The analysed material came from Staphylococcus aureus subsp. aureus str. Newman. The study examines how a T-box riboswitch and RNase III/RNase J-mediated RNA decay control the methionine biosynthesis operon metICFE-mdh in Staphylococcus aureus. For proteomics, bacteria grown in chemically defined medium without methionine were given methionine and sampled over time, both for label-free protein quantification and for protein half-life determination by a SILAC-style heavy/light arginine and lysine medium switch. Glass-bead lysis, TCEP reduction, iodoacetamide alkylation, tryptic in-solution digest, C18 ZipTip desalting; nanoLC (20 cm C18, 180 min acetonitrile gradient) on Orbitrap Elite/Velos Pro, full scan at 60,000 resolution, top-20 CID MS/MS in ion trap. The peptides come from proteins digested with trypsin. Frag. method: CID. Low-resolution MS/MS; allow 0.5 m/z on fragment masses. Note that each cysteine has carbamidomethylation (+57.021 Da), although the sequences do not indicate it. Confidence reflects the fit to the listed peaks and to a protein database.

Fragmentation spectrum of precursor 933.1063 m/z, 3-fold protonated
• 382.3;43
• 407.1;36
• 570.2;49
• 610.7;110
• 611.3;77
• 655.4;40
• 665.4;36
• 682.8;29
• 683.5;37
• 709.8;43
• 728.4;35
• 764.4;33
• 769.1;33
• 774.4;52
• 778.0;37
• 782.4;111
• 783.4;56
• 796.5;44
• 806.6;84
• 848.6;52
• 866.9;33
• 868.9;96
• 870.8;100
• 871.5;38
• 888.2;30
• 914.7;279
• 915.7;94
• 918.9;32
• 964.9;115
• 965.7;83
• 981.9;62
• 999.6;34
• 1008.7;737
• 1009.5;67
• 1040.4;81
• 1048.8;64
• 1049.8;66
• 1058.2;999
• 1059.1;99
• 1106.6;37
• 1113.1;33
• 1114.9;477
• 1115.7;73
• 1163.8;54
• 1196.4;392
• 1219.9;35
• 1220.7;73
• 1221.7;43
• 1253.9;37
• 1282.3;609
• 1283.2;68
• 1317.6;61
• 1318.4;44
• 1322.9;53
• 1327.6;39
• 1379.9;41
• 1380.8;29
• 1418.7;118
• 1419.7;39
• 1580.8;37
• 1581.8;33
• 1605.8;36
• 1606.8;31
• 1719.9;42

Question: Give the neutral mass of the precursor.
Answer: 2796.297 Da, where the mass equals 3 times (m/z − 1.00728).

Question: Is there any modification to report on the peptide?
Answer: Yes (a heavy SILAC label on K13 and a heavy SILAC label on K25).

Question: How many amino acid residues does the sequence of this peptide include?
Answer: 25 residues in total.

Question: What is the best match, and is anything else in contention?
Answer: YAGDYIVSTSEGK[+8.0142]PTPGYESTNMWK[+8.0142]
Reliability: secure

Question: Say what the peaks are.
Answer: y19(2+) at 1058.2, y18(2+) at 1008.7, y23(2+) at 1282.3, y20(2+) at 1114.9, y21(2+) at 1196.4, y16(2+) at 914.7, y12 at 1418.7, y17(2+) at 964.9, b7 at 782.4, y10(2+) at 610.7, y15(2+) at 870.8, y14(2+) at 806.6, y10 at 1220.7, y24(2+) at 1317.6, b7 isotope at 783.4, b22(2+) at 1163.8, y6 at 774.4, b5 at 570.2, y10 isotope at 1221.7, y12(2+) at 709.8, b13 at 1379.9, a6 at 655.4, y12 isotope at 1419.7, y13(2+) at 778.0, b6 at 683.5, y22(2+) at 1253.9, b6-H2O at 665.4, b4 at 407.1, b7-H2O at 764.4, b13 isotope at 1380.8

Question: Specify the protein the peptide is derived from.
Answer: Iron compound ABC transporter, iron compound-binding protein (NWMN_2185, A0A0H3KA04), residues 236 to 260.

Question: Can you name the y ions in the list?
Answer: y6, y10, y12, y13, y14, y15, y16, y17, y18, y19, y20, y21, y22, y23 and y24.

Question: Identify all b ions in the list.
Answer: b4, b5, b6, b7, b13 and b22.